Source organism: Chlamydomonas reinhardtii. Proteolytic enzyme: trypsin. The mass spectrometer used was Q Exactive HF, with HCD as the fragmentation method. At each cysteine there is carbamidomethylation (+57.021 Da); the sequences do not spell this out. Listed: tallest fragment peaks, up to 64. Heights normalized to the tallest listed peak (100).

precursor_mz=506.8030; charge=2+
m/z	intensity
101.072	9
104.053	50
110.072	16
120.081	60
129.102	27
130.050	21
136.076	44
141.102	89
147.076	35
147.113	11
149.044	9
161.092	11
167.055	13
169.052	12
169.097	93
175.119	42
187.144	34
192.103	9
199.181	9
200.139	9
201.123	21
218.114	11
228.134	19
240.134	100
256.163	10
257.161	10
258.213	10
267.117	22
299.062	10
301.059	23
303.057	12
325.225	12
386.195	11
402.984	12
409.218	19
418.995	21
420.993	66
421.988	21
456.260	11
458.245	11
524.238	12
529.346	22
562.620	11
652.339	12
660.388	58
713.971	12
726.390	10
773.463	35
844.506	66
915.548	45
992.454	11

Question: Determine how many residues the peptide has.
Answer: Residue count: 10.

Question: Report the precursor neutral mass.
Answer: Applying (m/z − 1.00728) × 2 yields 1011.591 Da.

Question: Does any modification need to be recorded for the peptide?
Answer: None.

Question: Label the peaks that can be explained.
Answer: immonium M at 104.053, a2 at 141.102, b2 at 169.097, y1 at 175.119, b3 at 240.134, y2-NH3 at 257.161, y5 at 529.346, y6 at 660.388, y7 at 773.463, y8 at 844.506, y9 at 915.548

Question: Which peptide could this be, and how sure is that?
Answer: PAALMAALVR
Conf.: firm, 99%

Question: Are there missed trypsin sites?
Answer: Zero.

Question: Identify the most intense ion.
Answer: The annotation at m/z 240.134 is b3, which stands for the first 3 residues (PAA), charge 1+.

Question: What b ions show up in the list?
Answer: b2 and b3.